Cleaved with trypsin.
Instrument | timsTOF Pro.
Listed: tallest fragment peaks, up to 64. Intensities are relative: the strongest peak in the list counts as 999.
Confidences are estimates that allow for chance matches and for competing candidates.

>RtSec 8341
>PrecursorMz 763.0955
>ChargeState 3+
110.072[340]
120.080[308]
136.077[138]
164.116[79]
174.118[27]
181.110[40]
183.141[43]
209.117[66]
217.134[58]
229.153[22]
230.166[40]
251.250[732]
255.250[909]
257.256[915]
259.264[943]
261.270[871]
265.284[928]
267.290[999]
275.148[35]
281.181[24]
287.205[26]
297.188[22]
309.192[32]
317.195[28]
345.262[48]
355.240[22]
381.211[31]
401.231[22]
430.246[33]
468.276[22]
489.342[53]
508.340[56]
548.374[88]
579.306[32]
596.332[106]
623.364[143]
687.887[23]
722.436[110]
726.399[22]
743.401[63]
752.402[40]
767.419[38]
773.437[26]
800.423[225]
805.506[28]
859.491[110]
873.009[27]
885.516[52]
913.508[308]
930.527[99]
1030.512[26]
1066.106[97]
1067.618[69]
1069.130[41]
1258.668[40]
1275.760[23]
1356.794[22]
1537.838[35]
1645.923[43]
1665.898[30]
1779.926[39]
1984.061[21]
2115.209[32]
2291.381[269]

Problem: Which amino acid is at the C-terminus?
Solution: Lysine, symbol K.

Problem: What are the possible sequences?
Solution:
#1 (tmtpro)-YGAFGLPFTVAHVDGK(tmtpro) (confidence 99%)

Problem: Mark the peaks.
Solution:
m/z 110.07: imm H
m/z 120.08: imm F
m/z 913.51: b6
m/z 800.42: b5
m/z 623.36: y3
m/z 136.08: imm Y
m/z 859.49: y5
m/z 722.44: y4
m/z 596.33: b3
m/z 930.53: y6
m/z 743.40: b4
m/z 508.34: y2
m/z 885.52: a6
m/z 1258.67: b9
m/z 1779.93: b14
m/z 430.25: y5^2+
m/z 687.89: y10^2+
m/z 468.28: b1

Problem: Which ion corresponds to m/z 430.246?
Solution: The ion y5^2+ gives the peak at m/z 430.246; it corresponds to the last 5 residues (HVDGK), charge 2+.

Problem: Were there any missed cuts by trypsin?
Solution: Missed cleavages: none.

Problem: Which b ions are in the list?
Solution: b1, b3, b4, b5, b6, b9 and b14.